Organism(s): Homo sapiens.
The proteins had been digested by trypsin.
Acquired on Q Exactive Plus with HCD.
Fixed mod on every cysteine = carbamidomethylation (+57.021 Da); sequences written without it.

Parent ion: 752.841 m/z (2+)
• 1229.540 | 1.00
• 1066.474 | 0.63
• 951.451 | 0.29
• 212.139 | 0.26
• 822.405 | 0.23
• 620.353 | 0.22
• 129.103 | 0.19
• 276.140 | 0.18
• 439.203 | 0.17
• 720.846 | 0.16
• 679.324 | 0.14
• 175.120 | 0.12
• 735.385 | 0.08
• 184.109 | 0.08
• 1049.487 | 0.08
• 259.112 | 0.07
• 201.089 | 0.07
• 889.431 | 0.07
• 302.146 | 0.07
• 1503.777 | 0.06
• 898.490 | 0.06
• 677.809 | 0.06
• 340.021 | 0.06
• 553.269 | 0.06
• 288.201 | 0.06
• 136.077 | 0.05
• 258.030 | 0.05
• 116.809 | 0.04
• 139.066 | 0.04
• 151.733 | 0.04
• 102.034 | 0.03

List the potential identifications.
M(+15.99)KYDESDNAFIR
Conf.: 99%

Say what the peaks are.
y1 = 175.120, y2 = 288.201, y5 = 620.353, y6 = 735.385, y7 = 822.405, y8 = 951.451, y9 = 1066.474, y10 = 1229.540, y11(2+) = 679.324, b2 = 276.140, b3 = 439.203, b2-CH4SO = 212.139, b2-NH3 = 259.112, precursor-CH4SO(2+) = 720.846, imm(Y) = 136.077

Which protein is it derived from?
Mitochondrial import inner membrane translocase subunit TIM44 (TIMM44, O43615), residues 263 to 274.

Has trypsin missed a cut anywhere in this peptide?
Yes; the enzyme missed 1, after K2.

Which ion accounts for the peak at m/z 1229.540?
The ion at m/z 1229.540 is y10, corresponding to the last 10 residues (YDESDNAFIR), charge 1+.

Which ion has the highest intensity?
The ion y10 accounts for m/z 1229.540: the last 10 residues (YDESDNAFIR), charge 1+.